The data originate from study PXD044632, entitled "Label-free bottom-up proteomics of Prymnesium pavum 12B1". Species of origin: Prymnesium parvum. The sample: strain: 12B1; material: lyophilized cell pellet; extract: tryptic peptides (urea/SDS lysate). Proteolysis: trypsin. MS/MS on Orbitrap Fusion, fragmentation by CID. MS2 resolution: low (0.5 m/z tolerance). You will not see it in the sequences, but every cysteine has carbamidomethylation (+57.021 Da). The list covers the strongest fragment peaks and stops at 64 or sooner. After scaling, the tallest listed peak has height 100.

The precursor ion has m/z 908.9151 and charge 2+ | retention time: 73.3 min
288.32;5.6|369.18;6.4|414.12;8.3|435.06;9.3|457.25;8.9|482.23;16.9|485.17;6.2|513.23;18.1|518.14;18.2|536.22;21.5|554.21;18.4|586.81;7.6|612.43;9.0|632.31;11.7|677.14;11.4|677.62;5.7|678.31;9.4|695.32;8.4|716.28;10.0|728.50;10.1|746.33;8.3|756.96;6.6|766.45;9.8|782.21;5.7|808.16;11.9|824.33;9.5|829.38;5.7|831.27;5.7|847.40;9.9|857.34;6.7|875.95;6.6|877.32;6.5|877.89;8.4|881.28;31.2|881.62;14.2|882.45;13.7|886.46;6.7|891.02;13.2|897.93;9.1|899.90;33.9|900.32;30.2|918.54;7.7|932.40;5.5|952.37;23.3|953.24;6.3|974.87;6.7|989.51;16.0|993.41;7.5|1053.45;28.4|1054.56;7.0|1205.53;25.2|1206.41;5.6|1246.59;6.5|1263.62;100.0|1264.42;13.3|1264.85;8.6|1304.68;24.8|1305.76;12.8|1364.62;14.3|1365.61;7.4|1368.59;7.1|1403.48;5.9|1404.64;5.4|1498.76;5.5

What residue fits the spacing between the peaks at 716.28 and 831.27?
The residue matching the gap of 114.99 is aspartate (D), residue mass 115.03.

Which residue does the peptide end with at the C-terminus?
Arginine, R.

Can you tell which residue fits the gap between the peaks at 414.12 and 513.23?
Observed 99.11, residue mass 99.07, matched to valine (V).

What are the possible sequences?
GEQVVVTDGTDSFYGSR
Confidence in the match: high

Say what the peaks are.
482.23 (y4), 716.28 (y6), 831.27 (y7), 932.40 (y8), 989.51 (y9), 1205.53 (y11), 1304.68 (y12), 1403.48 (y13), 414.12 (b4), 513.23 (b5), 612.43 (b6), 1498.76 (b14), 695.32 (b7-H2O), 485.17 (a5), 899.90 (precursor-H2O²⁺), 1206.41 (y11 13C), 1305.76 (y12 13C), 1404.64 (y13 13C)